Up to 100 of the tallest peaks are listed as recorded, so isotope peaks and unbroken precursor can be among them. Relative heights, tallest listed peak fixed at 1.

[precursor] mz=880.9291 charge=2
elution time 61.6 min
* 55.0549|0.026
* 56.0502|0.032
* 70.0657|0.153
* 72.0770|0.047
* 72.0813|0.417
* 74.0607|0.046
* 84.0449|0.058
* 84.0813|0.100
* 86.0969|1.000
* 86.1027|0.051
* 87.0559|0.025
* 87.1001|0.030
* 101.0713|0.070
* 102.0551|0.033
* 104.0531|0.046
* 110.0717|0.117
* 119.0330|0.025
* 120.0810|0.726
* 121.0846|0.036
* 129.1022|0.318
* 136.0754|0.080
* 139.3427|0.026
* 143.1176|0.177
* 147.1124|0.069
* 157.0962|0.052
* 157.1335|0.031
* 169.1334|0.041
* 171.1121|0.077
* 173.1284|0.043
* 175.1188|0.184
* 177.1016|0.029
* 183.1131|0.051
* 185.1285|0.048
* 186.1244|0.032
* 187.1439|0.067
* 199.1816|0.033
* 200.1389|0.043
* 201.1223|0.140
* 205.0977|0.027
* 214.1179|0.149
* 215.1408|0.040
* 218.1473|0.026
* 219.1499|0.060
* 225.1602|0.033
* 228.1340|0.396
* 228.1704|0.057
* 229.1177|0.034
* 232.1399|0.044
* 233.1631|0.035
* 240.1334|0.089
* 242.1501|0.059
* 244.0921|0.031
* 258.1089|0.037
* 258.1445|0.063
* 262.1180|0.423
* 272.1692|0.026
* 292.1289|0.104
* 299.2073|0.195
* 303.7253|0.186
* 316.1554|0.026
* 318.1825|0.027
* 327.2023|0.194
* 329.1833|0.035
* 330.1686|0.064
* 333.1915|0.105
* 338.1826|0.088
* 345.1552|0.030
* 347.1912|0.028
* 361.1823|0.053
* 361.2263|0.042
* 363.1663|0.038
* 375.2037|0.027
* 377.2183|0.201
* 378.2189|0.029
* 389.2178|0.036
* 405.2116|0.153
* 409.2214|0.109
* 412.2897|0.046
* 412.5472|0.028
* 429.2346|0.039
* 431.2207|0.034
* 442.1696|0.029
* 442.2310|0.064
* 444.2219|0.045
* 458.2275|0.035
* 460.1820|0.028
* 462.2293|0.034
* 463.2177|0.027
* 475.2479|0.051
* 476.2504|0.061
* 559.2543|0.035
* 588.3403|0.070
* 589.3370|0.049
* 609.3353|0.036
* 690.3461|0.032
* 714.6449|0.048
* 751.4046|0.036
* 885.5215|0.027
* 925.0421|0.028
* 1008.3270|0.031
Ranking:
1. GGFVTDLVM(ox)SESLAYR [0.99]
Modified residues: oxidation on M9 | Formula: C77H121N19O26S | Calculated mass: 1759.8451 Da | Bonds covered: 8 of 15 | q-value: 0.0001 | Observed mass: 1759.844 Da | Residues the ladder does not order: G1-F3, D6-L7, V8-E11, S12-L13
What each peak is:
immonium L/I	86.0969
immonium F	120.0810
b3	262.1180
immonium V	72.0813
y1	175.1188
GFVT internal	405.2116
y3	409.2214
a4	333.1915
y2	338.1826
immonium Y	136.0754
TDL internal	330.1686
immonium E-18	84.0449
b4	361.1823
immonium M	104.0531
immonium T	74.0607
b5-18	444.2219
VTDL internal	429.2346
y5	609.3353
immonium F isotope	121.0846
b6-18	559.2543
b5	462.2293
immonium E	102.0551
b7	690.3461
immonium L/I isotope	87.1001
FVTD internal	463.2177
a2	87.0559

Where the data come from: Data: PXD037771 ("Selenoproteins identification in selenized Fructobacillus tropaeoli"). Species sampled: Fructobacillus tropaeoli. Sample details: strain: CRL 2034; material: cell-free extract; medium: MRSf; time: 24 h growth; extract: size-exclusion chromatography selenium peak fraction, trypsin digest. Proteins were digested with trypsin. Note that the data were acquired on Q Exactive HF with HCD fragmentation.